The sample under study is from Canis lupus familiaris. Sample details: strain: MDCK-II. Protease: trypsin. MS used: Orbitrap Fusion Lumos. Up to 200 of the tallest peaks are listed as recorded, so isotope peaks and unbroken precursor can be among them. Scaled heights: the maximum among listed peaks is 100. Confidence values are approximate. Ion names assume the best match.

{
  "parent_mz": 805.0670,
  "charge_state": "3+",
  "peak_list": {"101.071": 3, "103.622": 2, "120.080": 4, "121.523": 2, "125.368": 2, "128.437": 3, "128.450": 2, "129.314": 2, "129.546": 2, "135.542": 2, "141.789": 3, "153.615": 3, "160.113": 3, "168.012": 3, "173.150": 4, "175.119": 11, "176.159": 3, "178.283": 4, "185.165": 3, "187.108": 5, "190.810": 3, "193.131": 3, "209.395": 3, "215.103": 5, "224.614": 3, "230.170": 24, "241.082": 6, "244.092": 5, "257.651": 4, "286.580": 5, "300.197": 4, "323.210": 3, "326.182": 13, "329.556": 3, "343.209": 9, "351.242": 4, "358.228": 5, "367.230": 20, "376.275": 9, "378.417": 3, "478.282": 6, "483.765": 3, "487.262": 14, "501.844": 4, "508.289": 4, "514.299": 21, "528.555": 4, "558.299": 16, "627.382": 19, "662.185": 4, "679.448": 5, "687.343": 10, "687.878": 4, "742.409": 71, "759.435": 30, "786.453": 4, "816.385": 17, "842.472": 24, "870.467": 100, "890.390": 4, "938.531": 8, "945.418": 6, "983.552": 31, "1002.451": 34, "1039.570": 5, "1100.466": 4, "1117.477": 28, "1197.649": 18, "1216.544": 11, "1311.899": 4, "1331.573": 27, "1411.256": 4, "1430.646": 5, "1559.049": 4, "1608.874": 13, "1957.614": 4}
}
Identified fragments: 101.071 imm Q, 120.080 imm F, 175.119 y1+, 187.108 internal VD-CO, 215.103 internal VD, 230.170 whole tag, 244.092 internal DQ, 257.651 b2++, 326.182 y3-NH3+, 343.209 y3+, 367.230 b1+, 483.765 b6-NH3++, 487.262 y5+, 514.299 b2+, 558.299 y6+, 627.382 b3+, 687.343 y7+, 742.409 b4+, 816.385 y8+, 842.472 a5+, 870.467 b5+, 983.552 b6+, 1002.451 y10+, 1117.477 y11+, 1197.649 b8+, 1216.544 y12+, 1331.573 y13+, 1430.646 y14+
Rank 1: [TMT6plex]-HFLDQLVDVDGEEEAGSPAR
Assignment confidence: 0.99
Modifications: a TMT 6/10/11-plex tag on the N-terminus; Molecular formula: C101[13C]4H162N27[15N]O37; Theoretical neutral mass: 2412.1760 Da; Precursor error: +1.3 ppm; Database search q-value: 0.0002; Source protein: RAS protein activator like 1 (RASAL1, A0A8C0TQ11); Organism: Canis lupus; Order taken from the database: G11-E12, G16-S17, P18-A19